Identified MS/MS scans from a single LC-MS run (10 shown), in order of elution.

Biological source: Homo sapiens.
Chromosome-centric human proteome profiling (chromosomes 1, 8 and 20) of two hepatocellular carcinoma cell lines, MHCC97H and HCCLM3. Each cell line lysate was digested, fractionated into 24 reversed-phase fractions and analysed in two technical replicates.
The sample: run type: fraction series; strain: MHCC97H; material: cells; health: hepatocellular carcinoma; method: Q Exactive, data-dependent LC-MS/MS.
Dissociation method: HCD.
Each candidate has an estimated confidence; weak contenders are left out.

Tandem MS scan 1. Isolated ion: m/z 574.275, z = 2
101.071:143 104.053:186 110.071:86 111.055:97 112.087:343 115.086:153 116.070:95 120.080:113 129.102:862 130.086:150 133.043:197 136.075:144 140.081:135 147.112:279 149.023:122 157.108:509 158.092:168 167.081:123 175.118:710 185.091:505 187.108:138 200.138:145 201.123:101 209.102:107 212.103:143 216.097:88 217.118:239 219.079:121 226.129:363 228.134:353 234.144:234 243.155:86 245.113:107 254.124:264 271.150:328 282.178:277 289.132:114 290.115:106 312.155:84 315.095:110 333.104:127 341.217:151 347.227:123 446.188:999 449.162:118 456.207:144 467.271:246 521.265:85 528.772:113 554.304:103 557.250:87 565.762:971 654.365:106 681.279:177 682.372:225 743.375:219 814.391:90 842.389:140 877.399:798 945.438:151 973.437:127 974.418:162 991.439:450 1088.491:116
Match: RNPVSQC[+57.0215]MR
P(correct): 99%
Competing matches: none found
Calculated monoisotopic mass: 1146.5386 Da
Neutral mass: 1146.535 Da
Annotation: 175.118 = y1; 681.279 = y5; 877.399 = y7; 991.439 = y8; 271.150 = b2; 467.271 = b4; 234.144 = b4(2+); 554.304 = b5; 842.389 = b7; 973.437 = b8; 157.108 = y1-18; 158.092 = y1-17; 289.132 = y2-17; 449.162 = y3-17; 974.418 = y8-17; 254.124 = b2-17; 243.155 = a2; 814.391 = a7; 945.438 = a8; 565.762 = precursor-17(2+); 101.071 = Q immonium; 104.053 = M immonium; 112.087 = R-17 immonium; 133.043 = C(cam) immonium

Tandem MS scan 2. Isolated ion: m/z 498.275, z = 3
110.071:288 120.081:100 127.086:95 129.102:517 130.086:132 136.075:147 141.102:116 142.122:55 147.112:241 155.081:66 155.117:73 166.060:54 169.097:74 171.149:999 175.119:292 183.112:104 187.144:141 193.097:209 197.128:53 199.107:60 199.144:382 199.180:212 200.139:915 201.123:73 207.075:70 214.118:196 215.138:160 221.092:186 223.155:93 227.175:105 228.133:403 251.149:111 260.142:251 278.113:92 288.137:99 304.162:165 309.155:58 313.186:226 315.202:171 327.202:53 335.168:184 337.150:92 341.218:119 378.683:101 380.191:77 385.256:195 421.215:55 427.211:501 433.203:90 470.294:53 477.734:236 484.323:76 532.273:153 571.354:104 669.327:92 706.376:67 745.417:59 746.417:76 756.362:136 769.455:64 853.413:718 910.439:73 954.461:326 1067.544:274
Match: VVNIITPSHVEER
P(correct): 99%
Competing matches: none found
Calculated monoisotopic mass: 1491.8045 Da
Neutral mass: 1491.803 Da
Annotation: 175.119 = y1; 304.162 = y2; 433.203 = y3; 532.273 = y4; 669.327 = y5; 335.168 = y5(2+); 756.362 = y6; 378.683 = y6(2+); 853.413 = y7; 427.211 = y7(2+); 954.461 = y8; 477.734 = y8(2+); 1067.544 = y9; 199.144 = b2; 313.186 = b3; 171.149 = a2; 187.144 = int IT-28; 197.128 = int IT-18; 199.107 = int TP; 199.180 = int II-28; 200.139 = int NI-28; 214.118 = int VN; 215.138 = int IT; 227.175 = int II; 228.133 = int NI; 327.202 = int VNI; 341.218 = int NII; 421.215 = int PSHV; 110.071 = H immonium

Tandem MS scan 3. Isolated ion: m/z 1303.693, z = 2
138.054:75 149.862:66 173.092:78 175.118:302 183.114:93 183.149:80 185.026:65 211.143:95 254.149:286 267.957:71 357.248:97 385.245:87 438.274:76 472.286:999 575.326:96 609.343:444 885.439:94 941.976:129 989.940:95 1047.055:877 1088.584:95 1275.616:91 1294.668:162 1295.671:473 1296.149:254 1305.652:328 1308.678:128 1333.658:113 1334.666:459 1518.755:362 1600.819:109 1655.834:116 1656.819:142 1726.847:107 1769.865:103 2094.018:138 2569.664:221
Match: VTAIEPIINHGGASASTQHLHPSLR
P(correct): 90%
Competing matches: none found
Calculated monoisotopic mass: 2605.3725 Da
Neutral mass: 2605.371 Da
Annotation: 175.118 = y1; 472.286 = y4; 609.343 = y5; 1088.584 = y9; 1518.755 = y15; 1655.834 = y16; 1769.865 = y17; 885.439 = y17(2+); 941.976 = y18(2+); 1047.055 = y20(2+); 385.245 = b4; 183.114 = b2-18; 254.149 = b3-18; 357.248 = a4; 1294.668 = precursor-18(2+); 173.092 = int TA; 183.149 = int PI-28; 211.143 = int PI; 575.326 = int PIINH

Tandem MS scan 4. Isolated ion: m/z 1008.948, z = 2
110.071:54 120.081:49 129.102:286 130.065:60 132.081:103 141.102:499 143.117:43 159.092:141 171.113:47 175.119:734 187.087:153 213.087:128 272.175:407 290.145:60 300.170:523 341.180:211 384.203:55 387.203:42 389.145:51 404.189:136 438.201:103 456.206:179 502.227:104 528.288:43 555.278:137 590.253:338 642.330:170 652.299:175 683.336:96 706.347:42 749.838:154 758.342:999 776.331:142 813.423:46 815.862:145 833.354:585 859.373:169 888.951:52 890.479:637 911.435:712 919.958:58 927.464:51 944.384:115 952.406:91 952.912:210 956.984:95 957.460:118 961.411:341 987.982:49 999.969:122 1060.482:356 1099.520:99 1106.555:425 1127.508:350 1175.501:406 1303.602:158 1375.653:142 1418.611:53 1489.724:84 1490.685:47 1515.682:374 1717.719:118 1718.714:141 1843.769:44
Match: LWSDPDKDVQGWGENDR
P(correct): 90%
Competing matches: none found
Calculated monoisotopic mass: 2015.8973 Da
Neutral mass: 2015.881 Da
Annotation: 175.119 = y1; 290.145 = y2; 404.189 = y3; 590.253 = y5; 776.331 = y6; 833.354 = y7; 961.411 = y8; 1060.482 = y9; 1175.501 = y10; 1303.602 = y11; 652.299 = y11(2+); 1418.611 = y12; 1515.682 = y13; 758.342 = y13(2+); 815.862 = y14(2+); 1717.719 = y15; 859.373 = y15(2+); 952.406 = y16(2+); 300.170 = b2; 387.203 = b3; 502.227 = b4; 944.384 = y8-17; 749.838 = y13-17(2+); 272.175 = a2; 213.087 = int DP; 341.180 = int PDK; 389.145 = int WSD; 456.206 = int DPDK; 555.278 = int PDKDV; 683.336 = int PDKDVQ; 159.092 = W immonium; 1718.714 = y15 13C

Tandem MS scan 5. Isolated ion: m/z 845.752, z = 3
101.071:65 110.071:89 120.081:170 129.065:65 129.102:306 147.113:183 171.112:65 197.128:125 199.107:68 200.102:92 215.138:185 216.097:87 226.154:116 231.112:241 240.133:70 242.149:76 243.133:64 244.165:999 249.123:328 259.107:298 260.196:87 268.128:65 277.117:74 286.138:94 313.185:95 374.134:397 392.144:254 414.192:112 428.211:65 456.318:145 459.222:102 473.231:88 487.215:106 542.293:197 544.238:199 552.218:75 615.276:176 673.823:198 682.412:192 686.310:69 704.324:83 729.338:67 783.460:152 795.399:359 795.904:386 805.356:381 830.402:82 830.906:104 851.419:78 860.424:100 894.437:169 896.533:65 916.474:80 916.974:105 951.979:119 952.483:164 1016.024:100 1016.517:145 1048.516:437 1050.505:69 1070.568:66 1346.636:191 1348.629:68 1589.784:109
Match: EFDLGAALEPTSQKPGVGAGHGGDPK
P(correct): 90%
Competing matches: none found
Calculated monoisotopic mass: 2534.2401 Da
Neutral mass: 2534.234 Da
Annotation: 147.113 = y1; 244.165 = y2; 473.231 = y5; 894.437 = y10; 1048.516 = y12; 1589.784 = y17; 795.399 = y17(2+); 916.474 = y19(2+); 951.979 = y20(2+); 1016.024 = y22(2+); 277.117 = b2; 392.144 = b3; 704.324 = b7; 129.102 = y1-18; 226.154 = y2-18; 851.419 = y18-17(2+); 259.107 = b2-18; 374.134 = b3-18; 487.215 = b4-18; 544.238 = b5-18; 615.276 = b6-18; 686.310 = b7-18; 249.123 = a2; 129.065 = int GA; 171.112 = int LG; 199.107 = int PT; 200.102 = int GAA; 215.138 = int LE-28; 216.097 = int SQ; 242.149 = int LGA; 243.133 = int LE; 286.138 = int DLG; 313.185 = int LGAA; 542.293 = int PTSQK; 101.071 = Q immonium; 110.071 = H immonium; 120.081 = F immonium; 795.904 = y17(2+) 13C; 916.974 = y19(2+) 13C; 952.483 = y20(2+) 13C; 1016.517 = y22(2+) 13C

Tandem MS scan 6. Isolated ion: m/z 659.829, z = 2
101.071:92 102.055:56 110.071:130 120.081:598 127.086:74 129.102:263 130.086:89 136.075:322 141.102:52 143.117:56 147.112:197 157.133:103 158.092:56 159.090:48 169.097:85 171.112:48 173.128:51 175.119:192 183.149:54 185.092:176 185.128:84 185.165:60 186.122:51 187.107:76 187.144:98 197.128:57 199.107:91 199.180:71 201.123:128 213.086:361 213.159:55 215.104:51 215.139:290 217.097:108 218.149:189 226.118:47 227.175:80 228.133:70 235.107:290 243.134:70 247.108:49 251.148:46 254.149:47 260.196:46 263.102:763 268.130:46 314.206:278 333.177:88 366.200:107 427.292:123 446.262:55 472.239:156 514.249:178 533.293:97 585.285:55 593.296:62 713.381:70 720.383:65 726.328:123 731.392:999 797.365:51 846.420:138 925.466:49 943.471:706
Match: FDIPDPTSLDAK
P(correct): 99%
Competing matches: none found
Calculated monoisotopic mass: 1317.6452 Da
Neutral mass: 1317.643 Da
Annotation: 147.112 = y1; 218.149 = y2; 333.177 = y3; 446.262 = y4; 533.293 = y5; 731.392 = y7; 366.200 = y7(2+); 846.420 = y8; 943.471 = y9; 472.239 = y9(2+); 263.102 = b2; 129.102 = y1-18; 130.086 = y1-17; 201.123 = y2-17; 713.381 = y7-18; 925.466 = y9-18; 235.107 = a2; 171.112 = int PT-28; 185.092 = int PD-28; 199.107 = int PT; 213.086 = int PD; 514.249 = int PTSLD; 585.285 = int PTSLDA; 120.081 = F immonium

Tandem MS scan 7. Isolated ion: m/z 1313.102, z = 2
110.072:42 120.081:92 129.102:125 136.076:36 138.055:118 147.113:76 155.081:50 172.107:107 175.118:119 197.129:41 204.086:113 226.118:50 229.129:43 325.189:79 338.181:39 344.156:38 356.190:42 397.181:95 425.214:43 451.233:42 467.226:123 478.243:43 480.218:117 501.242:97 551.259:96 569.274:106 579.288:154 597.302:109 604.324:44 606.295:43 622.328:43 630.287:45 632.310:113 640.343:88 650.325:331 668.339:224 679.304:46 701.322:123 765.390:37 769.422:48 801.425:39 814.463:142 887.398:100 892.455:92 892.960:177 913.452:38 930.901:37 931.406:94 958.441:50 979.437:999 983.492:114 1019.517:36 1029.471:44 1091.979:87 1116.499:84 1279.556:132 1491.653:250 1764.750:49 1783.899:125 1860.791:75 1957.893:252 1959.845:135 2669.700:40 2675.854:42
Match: VATGGGPGAPPGSQPDYSAAWAEYYR
P(correct): 99%
Competing matches: none found
Calculated monoisotopic mass: 2624.1932 Da
Neutral mass: 2624.189 Da
Annotation: 175.118 = y1; 338.181 = y2; 501.242 = y3; 630.287 = y4; 701.322 = y5; 887.398 = y6; 958.441 = y7; 1029.471 = y8; 1116.499 = y9; 1279.556 = y10; 1491.653 = y12; 1860.791 = y16; 930.901 = y16(2+); 1957.893 = y17; 979.437 = y17(2+); 1091.979 = y20(2+); 597.302 = b8; 668.339 = b9; 765.390 = b10; 425.214 = b6-18; 579.288 = b8-18; 650.325 = b9-18; 640.343 = a9; 155.081 = int GP; 226.118 = int QP; 467.226 = int PPGSQ; 136.076 = Y immonium

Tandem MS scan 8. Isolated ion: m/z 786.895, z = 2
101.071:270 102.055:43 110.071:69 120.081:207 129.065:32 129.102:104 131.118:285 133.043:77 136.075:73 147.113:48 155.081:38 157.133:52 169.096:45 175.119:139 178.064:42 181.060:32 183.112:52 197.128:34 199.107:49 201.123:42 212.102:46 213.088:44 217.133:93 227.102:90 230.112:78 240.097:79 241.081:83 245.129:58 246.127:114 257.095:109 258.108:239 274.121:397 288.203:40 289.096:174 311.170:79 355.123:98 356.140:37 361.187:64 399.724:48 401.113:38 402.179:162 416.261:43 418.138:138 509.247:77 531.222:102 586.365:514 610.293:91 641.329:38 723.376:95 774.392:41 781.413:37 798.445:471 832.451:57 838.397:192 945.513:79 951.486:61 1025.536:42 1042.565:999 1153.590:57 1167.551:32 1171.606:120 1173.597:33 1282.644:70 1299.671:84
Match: LC[+57.0215]QEPFPDGLQLR
P(correct): 99%
Competing matches: none found
Calculated monoisotopic mass: 1571.7766 Da
Neutral mass: 1571.775 Da
Annotation: 175.119 = y1; 288.203 = y2; 416.261 = y3; 586.365 = y5; 798.445 = y7; 399.724 = y7(2+); 945.513 = y8; 1042.565 = y9; 1171.606 = y10; 1299.671 = y11; 274.121 = b2; 402.179 = b3; 531.222 = b4; 781.413 = y7-17; 1025.536 = y9-17; 1153.590 = y10-18; 1282.644 = y11-17; 641.329 = y11-18(2+); 246.127 = a2; 199.107 = int EP-28; 213.088 = int PD; 217.133 = int PF-28; 227.102 = int EP; 230.112 = int QE-28; 240.097 = int QE-18; 245.129 = int PF; 258.108 = int QE; 289.096 = int C[+57.0215]Q; 418.138 = int C[+57.0215]QE; 101.071 = Q immonium; 102.055 = E immonium; 120.081 = F immonium; 133.043 = C(cam) immonium

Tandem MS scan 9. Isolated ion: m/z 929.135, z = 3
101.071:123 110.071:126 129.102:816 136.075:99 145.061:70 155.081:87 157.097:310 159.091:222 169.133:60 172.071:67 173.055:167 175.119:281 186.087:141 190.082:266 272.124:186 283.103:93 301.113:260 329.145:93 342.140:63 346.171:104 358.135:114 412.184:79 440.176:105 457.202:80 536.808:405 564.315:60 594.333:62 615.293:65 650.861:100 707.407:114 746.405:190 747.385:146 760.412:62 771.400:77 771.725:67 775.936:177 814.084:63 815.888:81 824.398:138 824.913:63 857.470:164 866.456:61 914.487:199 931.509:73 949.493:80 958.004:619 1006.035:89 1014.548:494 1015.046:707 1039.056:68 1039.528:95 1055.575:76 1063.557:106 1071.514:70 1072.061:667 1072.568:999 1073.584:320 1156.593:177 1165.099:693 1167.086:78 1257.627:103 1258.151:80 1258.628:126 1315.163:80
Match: GVDGQWDLSNYHLLDLGRPHHSIR
P(correct): 99%
Competing matches: none found
Calculated monoisotopic mass: 2784.3844 Da
Neutral mass: 2784.383 Da
Annotation: 175.119 = y1; 746.405 = y6; 536.808 = y9(2+); 650.861 = y11(2+); 707.407 = y12(2+); 775.936 = y13(2+); 857.470 = y14(2+); 914.487 = y15(2+); 958.004 = y16(2+); 1014.548 = y17(2+); 1072.061 = y18(2+); 1165.099 = y19(2+); 1315.163 = y22(2+); 157.097 = b2; 272.124 = b3; 329.145 = b4; 457.202 = b5; 1055.575 = y9-17; 949.493 = y16-17(2+); 1006.035 = y17-17(2+); 1156.593 = y19-17(2+); 440.176 = b5-17; 129.102 = a2; 145.061 = int DG-28; 173.055 = int DG; 186.087 = int GQ; 301.113 = int DGQ; 101.071 = Q immonium; 110.071 = H immonium; 136.075 = Y immonium; 159.091 = W immonium; 1015.046 = y17(2+) 13C; 1072.568 = y18(2+) 13C

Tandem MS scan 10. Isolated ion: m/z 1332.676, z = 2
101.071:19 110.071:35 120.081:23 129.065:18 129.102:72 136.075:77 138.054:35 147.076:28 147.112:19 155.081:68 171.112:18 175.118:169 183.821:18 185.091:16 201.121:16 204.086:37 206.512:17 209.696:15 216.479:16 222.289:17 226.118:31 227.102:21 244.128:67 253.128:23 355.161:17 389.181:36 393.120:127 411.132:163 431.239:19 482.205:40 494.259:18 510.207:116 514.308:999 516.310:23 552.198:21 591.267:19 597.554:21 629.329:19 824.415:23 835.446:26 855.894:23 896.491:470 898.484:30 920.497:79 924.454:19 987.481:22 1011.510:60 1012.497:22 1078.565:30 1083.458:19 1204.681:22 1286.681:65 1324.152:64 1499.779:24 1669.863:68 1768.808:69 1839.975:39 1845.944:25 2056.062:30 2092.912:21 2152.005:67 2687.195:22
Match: C[+57.0215]SYVVTN[+0.9840]GLGINVFKDPVADPNKR
P(correct): 99%
Competing matches: none found
Calculated monoisotopic mass: 2663.3377 Da
Neutral mass: 2663.337 Da
Annotation: 175.118 = y1; 514.308 = y4; 629.329 = y5; 896.491 = y8; 1011.510 = y9; 1286.681 = y11; 1499.779 = y13; 1669.863 = y15; 835.446 = y15(2+); 1839.975 = y17; 920.497 = y17(2+); 2056.062 = y19; 411.132 = b3; 510.207 = b4; 1768.808 = b16; 393.120 = b3-18; 591.267 = b5-18; 924.454 = b17-18(2+); 482.205 = a4; 1324.152 = precursor-17(2+); 171.112 = int GL; 201.121 = int VT; 244.128 = int KD; 120.081 = F immonium; 136.075 = Y immonium